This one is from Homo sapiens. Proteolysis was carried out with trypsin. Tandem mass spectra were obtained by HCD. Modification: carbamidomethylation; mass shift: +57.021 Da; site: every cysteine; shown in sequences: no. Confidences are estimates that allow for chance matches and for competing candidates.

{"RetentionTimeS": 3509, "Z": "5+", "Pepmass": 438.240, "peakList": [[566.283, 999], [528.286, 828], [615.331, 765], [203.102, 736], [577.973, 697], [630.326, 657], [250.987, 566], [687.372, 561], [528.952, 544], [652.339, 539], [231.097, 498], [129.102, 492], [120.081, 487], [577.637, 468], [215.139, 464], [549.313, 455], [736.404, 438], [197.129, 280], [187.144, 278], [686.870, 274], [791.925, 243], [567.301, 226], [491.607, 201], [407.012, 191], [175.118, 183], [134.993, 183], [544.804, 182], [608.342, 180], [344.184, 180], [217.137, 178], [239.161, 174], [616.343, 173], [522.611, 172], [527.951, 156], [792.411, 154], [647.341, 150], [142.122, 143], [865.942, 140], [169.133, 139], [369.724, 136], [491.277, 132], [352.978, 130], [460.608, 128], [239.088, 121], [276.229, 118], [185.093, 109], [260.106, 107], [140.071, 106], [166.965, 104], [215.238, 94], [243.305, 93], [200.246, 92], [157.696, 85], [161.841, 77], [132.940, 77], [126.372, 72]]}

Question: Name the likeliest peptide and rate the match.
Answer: ITELMQVLKDLNHGKYER
ID confidence: 90%

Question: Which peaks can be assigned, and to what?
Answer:
y1 +R 175.118
y5 652.339
y9++ 566.283
y10++ +K 630.326
y11++ +L 686.870
y12++ +V 736.404
y14+++ +MQ 577.637
y15+++ +L 615.331
b2 +IT 215.139
b3 +E 344.184
y13-NH3++ 791.925
b2-H2O 197.129
a2 187.144
y14+++ isotope 577.973

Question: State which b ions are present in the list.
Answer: b2 and b3.

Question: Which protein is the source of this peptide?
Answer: ATP-binding cassette sub-family D member 3 (ABCD3, P28288), residues 391 to 408.

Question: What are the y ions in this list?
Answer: y1, y5, y9, y10, y11, y12, y14 and y15.